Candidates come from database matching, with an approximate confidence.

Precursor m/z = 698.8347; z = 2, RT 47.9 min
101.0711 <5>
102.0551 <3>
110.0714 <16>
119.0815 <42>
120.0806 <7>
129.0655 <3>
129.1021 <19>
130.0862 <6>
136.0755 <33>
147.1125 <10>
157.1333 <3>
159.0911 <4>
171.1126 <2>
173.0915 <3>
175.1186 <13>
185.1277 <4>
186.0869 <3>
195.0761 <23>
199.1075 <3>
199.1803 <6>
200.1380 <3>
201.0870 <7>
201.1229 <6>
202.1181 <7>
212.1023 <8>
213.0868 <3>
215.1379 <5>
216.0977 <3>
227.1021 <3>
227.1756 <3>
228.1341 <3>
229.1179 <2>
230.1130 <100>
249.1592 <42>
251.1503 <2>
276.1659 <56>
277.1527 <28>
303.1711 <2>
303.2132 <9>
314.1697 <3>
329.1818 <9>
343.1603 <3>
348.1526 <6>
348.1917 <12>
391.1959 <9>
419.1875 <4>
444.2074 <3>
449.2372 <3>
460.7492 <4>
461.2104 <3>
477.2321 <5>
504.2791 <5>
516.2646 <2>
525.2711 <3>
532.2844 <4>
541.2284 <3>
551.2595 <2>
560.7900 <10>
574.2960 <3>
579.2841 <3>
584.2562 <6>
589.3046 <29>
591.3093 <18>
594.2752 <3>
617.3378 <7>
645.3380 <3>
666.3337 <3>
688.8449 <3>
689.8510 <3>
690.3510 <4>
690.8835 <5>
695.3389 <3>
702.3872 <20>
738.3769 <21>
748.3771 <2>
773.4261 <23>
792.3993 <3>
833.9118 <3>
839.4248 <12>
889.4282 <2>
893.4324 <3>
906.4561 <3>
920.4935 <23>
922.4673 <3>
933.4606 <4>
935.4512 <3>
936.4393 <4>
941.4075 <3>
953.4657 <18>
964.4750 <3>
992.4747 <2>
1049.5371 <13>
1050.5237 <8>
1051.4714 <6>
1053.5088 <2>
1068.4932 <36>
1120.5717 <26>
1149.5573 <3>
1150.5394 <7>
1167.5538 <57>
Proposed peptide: TQVDNTFSIDTR (0.90)
Mods: none | Chemical formula: C58H93N17O23 | Calculated mass: 1395.6630 Da | Matched intensity: 44%
Fragment matches: imm(Q) = 101.0711, imm(F) = 120.0806, y1 = 175.1186, int(QV-CO) = 200.1380, int(SI) = 201.1229, a2 = 202.1181, b2-H2O = 212.1023, b2-NH3 = 213.0868, int(NT) = 216.0977, int(QV) = 228.1341, int(ID) = 229.1179, b2 = 230.1130, y2 = 276.1659, b3 = 329.1818, int(QVD) = 343.1603, y3 = 391.1959, b4 = 444.2074, int(TFSI) = 449.2372, y8++ = 477.2321, y4 = 504.2791, b5-NH3 = 541.2284, y5 = 591.3093, y6 = 738.3769, y7 = 839.4248, y8-H2O = 935.4512, y8-NH3 = 936.4393, y8 = 953.4657, y9-NH3 = 1051.4714, y9 = 1068.4932, y10-H2O = 1149.5573, y10-NH3 = 1150.5394, y10 = 1167.5538
Likely interfering peptide: YLAEFAIGNDRK [z=2] - y1 = 147.1125, b2 = 277.1527, y2 = 303.2132, b3 = 348.1917, y4 = 532.2844, y5 = 589.3046, b6 = 695.3389, y6 = 702.3872, y7 = 773.4261, y8 = 920.4935, y9 = 1049.5371, y10 = 1120.5717

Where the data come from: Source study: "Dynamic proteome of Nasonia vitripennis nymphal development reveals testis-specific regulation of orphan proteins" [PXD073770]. organism=Nasonia vitripennis. The digestion used trypsin. Spectra from Q Exactive HF.